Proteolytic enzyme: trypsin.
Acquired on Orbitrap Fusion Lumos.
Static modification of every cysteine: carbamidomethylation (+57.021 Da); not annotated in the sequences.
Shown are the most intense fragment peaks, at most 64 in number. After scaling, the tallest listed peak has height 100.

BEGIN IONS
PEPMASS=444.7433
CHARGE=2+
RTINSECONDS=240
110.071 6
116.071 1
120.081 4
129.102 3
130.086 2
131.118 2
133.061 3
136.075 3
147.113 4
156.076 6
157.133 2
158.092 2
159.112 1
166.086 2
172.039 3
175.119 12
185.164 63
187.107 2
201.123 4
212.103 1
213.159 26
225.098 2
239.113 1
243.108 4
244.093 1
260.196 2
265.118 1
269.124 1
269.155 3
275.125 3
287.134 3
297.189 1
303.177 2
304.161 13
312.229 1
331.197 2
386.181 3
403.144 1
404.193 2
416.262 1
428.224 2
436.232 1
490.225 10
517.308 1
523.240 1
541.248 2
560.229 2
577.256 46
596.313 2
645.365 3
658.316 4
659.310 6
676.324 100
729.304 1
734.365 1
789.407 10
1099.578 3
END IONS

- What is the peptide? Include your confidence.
  VIVSGEER
Posterior probability: 0.99
Next best: none close

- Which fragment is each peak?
  158.09 (y1-NH3); 159.11 (internal VS-CO); 175.12 (y1); 185.16 (a2); 187.11 (internal VS); 213.16 (b2); 287.13 (y2-NH3); 304.16 (y2); 312.23 (b3); 403.14 (internal SGEE); 436.23 (prec-NH3 2+); 490.23 (y4); 560.23 (y5-NH3); 577.26 (y5); 658.32 (y6-H2O); 676.32 (y6); 789.41 (y7)